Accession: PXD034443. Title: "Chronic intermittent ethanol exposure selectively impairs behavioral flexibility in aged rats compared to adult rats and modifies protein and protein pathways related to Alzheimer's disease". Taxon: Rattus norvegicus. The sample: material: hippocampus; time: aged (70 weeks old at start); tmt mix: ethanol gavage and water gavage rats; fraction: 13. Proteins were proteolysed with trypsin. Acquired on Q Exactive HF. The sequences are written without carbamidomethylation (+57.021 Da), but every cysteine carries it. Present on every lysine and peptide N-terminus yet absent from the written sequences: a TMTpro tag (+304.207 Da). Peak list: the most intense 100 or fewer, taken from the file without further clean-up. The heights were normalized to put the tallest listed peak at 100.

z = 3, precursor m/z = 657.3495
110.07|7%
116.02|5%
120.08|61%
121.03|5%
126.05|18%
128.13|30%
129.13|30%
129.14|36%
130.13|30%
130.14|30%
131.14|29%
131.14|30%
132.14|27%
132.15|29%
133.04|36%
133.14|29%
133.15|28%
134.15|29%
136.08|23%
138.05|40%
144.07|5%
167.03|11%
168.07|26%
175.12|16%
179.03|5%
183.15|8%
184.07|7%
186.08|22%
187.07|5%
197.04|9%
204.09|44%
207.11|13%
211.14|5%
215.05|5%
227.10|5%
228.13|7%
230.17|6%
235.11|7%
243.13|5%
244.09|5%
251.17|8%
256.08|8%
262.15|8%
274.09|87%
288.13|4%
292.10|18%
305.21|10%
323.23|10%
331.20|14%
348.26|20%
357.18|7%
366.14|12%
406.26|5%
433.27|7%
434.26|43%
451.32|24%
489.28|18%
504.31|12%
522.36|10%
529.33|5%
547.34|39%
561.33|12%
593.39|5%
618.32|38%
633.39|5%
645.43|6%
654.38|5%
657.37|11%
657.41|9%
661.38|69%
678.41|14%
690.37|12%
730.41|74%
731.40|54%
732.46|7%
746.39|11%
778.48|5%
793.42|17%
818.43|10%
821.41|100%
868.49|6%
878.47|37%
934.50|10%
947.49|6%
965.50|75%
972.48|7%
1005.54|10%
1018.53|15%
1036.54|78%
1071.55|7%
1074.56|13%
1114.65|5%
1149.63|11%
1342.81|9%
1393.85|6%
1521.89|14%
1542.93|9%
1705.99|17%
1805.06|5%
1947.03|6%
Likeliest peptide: EINCLASFLENLSR
Confidence in the match: very high, 99%
Molecular formula: C79[13C]7H141N21[15N]2O27S
Mass error: +0.2 ppm
Explained intensity: 58%
Cleavages seen: 11 of 13
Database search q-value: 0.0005
Measured neutral mass: 1969.027 Da
Order taken from the database: F8-L9, N11-L12
Assignments: 821.41 b4; 1036.54 y9; 965.50 y8; 661.38 b3; 120.08 imm. F; 434.26 b1; 547.34 b2; 618.32 y5; 878.47 y7; 129.14 reporter; 133.04 imm. C(cam); 129.13 reporter; 130.14 reporter; 130.13 reporter; 128.13 reporter; 131.14 reporter; 132.15 reporter; 134.15 reporter; 133.14 reporter; 131.14 reporter; 133.15 reporter; 132.14 reporter; 489.28 y4; 793.42 a4; 175.12 y1; 1018.53 y9-H2O; 1074.56 b7-H2O; 207.11 SF-CO internal; 1149.63 y10; 934.50 b5; 305.21 cleaved tag; 1005.54 b6; 262.15 y2; 235.11 SF internal; 228.13 IN internal; 357.18 LEN internal; 947.49 y8-H2O; 529.33 b2-H2O; 633.39 a3; 243.13 LE internal; 244.09 EN internal; 406.26 a1